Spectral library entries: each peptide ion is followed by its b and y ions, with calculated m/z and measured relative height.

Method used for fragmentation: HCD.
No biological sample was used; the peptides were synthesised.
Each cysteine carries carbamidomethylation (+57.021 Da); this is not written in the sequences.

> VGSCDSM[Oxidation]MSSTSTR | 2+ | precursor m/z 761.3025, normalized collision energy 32
157.097(17) "b2" | 175.119(13) "y1" | 244.129(11) "b3" | 276.167(13) "y2" |
363.199(27) "y3" | 404.160(5) "b4" | 464.246(25) "y4" | 502.213(2) "y9²⁺" |
519.187(17) "b5" | 551.278(53) "y5" | 606.219(1) "b6" | 638.310(100) "y6" |
639.742(27) "y11²⁺" | 683.258(14) "y12²⁺" | 711.768(9) "y13²⁺" | 753.254(3) "b7" |
769.351(91) "y7" | 884.295(2) "b8" | 916.386(38) "y8" | 1003.418(57) "y9" |
1118.445(56) "y10" | 1278.476(12) "y11" | 1365.508(5) "y12" | 1422.529(8) "y13"

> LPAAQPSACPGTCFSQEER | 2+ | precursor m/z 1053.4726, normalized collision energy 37
175.119(15) "y1" | 211.144(31) "b2" | 282.181(34) "b3" | 304.162(16) "y2" |
353.218(26) "b4" | 433.204(4) "y3" | 481.277(19) "b5" | 561.263(3) "y4" |
605.761(6) "y10²⁺" | 648.295(10) "y5" | 795.363(9) "y6" | 813.338(3) "y14²⁺" |
955.394(10) "y7" | 1056.442(4) "y8" | 1113.463(4) "y9" | 1210.516(78) "y10" |
1370.546(24) "y11" | 1441.583(10) "y12" | 1528.615(14) "y13" | 1625.668(100) "y14" |
1753.727(3) "y15" | 1895.801(3) "y17"

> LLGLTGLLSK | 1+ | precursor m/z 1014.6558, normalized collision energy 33
147.113(5) "y1" | 227.175(14) "b2" | 234.145(28) "y2" | 284.197(53) "b3" |
347.229(35) "y3" | 397.281(15) "b4" | 460.313(25) "y4" | 498.329(22) "b5" |
517.334(77) "y5" | 555.350(100) "b6" | 618.382(73) "y6" | 668.434(75) "b7" |
731.466(12) "y7" | 781.518(20) "b8" | 788.488(66) "y8" | 868.550(8) "b9" |
901.572(14) "y9"